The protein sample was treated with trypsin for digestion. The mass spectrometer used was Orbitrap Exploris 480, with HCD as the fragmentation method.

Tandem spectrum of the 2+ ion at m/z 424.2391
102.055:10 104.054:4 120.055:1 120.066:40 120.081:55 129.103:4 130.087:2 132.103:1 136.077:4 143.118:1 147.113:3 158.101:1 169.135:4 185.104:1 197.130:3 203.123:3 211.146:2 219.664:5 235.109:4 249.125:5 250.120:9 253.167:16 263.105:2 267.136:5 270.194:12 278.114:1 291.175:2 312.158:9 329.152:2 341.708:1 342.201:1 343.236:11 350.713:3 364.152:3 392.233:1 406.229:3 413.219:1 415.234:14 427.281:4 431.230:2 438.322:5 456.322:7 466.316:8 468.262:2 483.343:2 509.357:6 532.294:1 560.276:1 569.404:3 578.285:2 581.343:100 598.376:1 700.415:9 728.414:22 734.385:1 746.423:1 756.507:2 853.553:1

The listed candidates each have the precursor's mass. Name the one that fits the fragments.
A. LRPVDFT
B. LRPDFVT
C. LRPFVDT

A, peptide LRPVDFT. Matching the b and y ions to the spectrum gives 9 for A, 5 for B and 5 for C.

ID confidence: 95%
Peak labels:
| m/z | ion |
|---|---|
| 102.055 | y1-H2O |
| 120.066 | y1 |
| 120.081 | imm F |
| 169.135 | int PV-CO |
| 197.130 | int PV |
| 235.109 | int DF-CO |
| 249.125 | y2-H2O |
| 253.167 | b2-NH3 |
| 263.105 | int DF |
| 267.136 | y2 |
| 270.194 | b2 |
| 291.175 | b5^2 |
| 312.158 | int PVD |
| 364.152 | y3-H2O |
| 415.234 | p-H2O^2 |
| 438.322 | a4 |
| 466.316 | b4 |
| 468.262 | int RPVD |
| 560.276 | y5-H2O |
| 578.285 | y5 |
| 581.343 | b5 |
| 700.415 | a6 |
| 728.414 | b6 |
| 734.385 | y6 |